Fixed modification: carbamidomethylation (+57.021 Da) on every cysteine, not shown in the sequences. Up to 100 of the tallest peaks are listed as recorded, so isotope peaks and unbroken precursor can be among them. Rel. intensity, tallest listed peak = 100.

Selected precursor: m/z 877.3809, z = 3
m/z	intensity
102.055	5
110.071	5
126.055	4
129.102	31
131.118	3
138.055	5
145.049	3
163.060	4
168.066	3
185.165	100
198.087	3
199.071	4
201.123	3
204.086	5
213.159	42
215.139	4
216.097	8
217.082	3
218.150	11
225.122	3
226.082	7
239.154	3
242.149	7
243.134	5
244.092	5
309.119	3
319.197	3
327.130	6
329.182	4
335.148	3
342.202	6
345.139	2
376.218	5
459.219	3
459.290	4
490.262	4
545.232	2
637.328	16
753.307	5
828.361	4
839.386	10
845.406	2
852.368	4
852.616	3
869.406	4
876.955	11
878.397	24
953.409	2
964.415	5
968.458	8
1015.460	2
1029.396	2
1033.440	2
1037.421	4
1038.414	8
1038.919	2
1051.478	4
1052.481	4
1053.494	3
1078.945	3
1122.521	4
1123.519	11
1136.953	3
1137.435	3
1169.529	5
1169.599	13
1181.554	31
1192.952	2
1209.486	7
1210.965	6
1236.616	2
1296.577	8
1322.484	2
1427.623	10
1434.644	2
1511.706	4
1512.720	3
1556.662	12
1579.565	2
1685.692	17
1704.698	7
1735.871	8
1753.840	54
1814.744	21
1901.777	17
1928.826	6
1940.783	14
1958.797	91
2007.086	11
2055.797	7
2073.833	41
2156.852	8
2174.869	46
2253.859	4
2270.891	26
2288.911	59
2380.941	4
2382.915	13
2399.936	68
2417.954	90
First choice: VIENTDGSEEEMDARDSDFNGTKA
Estimated confidence: 0.99
Molecular formula: C105H164N30O47S
Mass error: +4.7 ppm
Cleavages seen: 18 of 23
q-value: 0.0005
Protein match: Myosin-11 (Myh11, O08638)
Position in protein: 1947-1970
Taxon: Mus musculus
Neutral mass: 2629.121 Da
Order not fixed by the main ion series: V1-I2, A14-D16, S17-D18, K23-A24
Peak annotations: 102.055 Imm-E; 185.165 a2; 198.087 NT-H2O internal; 199.071 TD-H2O internal; 201.123 y2-NH3; 213.159 b2; 215.139 IE-CO internal; 216.097 NT internal; 217.082 TD internal; 218.150 y2; 225.122 IE-H2O internal; 226.082 EN-H2O internal; 243.134 IE internal; 244.092 EN internal; 319.197 y3; 327.130 ENT-H2O internal; 342.202 b3; 345.139 ENT internal; 376.218 y4; 490.262 y5; 637.328 y6; 839.386 y8; 1037.421 y19^2; 1078.945 y20-H2O^2; 1181.554 y11; 1209.486 y22^2; 1296.577 y12; 1427.623 y13; 1556.662 y14; 1685.692 y15; 1814.744 y16; 1901.777 y17; 1940.783 y18-H2O; 1958.797 y18; 2055.797 y19-H2O; 2073.833 y19; 2156.852 y20-H2O; 2174.869 y20; 2270.891 y21-H2O; 2288.911 y21; 2399.936 y22-H2O; 2417.954 y22

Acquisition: Source species: Mus musculus. Protease: none. Instrument used: Q Exactive.